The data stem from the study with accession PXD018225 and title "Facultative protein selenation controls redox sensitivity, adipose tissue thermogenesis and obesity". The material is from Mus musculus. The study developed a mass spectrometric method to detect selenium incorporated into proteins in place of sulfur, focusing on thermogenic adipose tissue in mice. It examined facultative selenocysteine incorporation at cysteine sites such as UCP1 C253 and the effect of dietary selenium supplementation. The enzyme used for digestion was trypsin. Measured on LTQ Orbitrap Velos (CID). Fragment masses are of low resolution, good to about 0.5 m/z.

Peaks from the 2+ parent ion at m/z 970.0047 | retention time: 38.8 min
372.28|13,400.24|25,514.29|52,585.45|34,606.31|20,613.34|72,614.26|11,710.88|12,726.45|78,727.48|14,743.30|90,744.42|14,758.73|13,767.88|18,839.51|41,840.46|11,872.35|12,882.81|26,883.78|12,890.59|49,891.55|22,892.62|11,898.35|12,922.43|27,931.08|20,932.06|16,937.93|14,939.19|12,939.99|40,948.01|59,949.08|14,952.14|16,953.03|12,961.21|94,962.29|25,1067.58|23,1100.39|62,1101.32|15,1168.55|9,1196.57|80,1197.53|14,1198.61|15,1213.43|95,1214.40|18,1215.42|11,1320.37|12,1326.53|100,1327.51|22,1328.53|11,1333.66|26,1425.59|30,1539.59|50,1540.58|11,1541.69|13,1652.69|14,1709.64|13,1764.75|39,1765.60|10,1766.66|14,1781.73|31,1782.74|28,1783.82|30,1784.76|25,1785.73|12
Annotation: a2 at 372.28 | b2 at 400.24 | b3 at 514.29 | y5 at 606.31 | b4 at 613.34 | b4 isotope at 614.26 | b10++ at 710.88 | b5 at 726.45 | b5 isotope at 727.48 | y6 at 743.30 | y6 isotope at 744.42 | b11++ at 767.88 | b6 at 839.51 | b6 isotope at 840.46 | y7 at 872.35 | parent-H2O++ at 961.21 | b7 at 1067.58 | y8 at 1100.39 | y8 isotope at 1101.32 | b8 at 1196.57 | b8 isotope at 1197.53 | y9 at 1213.43 | y9 isotope at 1214.40 | y10 at 1326.53 | y10 isotope at 1327.51 | b9 at 1333.66 | y11 at 1425.59 | y12 at 1539.59 | y12 isotope at 1540.58 | y13 at 1652.69 | b13 at 1764.75 | b13 isotope at 1765.60
Candidates: {"[+229.1629]-GINVILC[+125.0477]EHSNTER": "99%"}
Formula: C79[13C]4H136N23[15N]O27S
Theoretical neutral mass: 1937.9832 Da
Explained intensity: 64%
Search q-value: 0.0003
From protein: NIF3-like protein 1 (Nif3l1, Q9EQ80)
Protein positions: 330-343
Species: Mus musculus
Precursor neutral mass: 1937.995 Da
Stretches of unproven order: T12-E13